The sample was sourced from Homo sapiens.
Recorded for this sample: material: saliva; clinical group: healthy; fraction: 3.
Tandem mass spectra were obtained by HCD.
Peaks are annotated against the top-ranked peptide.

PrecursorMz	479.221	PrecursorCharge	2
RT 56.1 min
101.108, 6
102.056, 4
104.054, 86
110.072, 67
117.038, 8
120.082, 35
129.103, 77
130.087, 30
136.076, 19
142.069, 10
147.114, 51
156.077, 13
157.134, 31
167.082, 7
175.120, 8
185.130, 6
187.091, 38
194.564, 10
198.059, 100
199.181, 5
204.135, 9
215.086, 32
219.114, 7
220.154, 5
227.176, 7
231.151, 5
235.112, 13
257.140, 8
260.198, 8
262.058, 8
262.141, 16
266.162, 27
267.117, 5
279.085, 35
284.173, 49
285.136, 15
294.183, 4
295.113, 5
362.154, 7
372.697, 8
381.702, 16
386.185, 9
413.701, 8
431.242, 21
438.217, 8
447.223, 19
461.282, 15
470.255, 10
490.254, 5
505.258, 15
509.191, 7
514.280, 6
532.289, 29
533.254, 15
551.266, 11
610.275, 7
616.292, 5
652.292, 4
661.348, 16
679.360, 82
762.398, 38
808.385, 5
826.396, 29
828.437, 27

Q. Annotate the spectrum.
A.
147.114 y1+ +K
284.173 y2+ +H
431.242 y3+ +F
532.289 y4+ +T
679.360 y5+ +F
826.396 y6+ +M[Oxidation]
413.701 y6++
279.085 b2+ +MM[Oxidation]
129.103 y1-H2O+
130.087 y1-NH3+
266.162 y2-H2O+
514.280 y4-H2O+
661.348 y5-H2O+
762.398 y6-CH4SO+
808.385 y6-H2O+
381.702 y6-CH4SO++
215.086 b2-CH4SO+
362.154 b3-CH4SO+
509.191 b4-H2O+
610.275 b5-CH4SO+
447.223 parent-CH4SO++
257.140 int FH-CO
267.117 int M[Oxidation]F-CO
285.136 int FH
295.113 int M[Oxidation]F
386.185 int TFH
533.254 int FTFH
101.108 imm(K)
104.054 imm(M)
110.072 imm(H)
120.082 imm(F)

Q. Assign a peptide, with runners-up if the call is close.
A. MM[Oxidation]FTFHK
P(correct): 99%
Other candidates: -

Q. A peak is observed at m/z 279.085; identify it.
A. m/z: 279.085 | Ion: b2+ | Description: the first 2 residues (MM), charge 1+

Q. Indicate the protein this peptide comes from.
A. Protein S100-A10 (S100A10, P60903), residues 12 to 18.

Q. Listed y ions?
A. y1, y2, y3, y4, y5 and y6.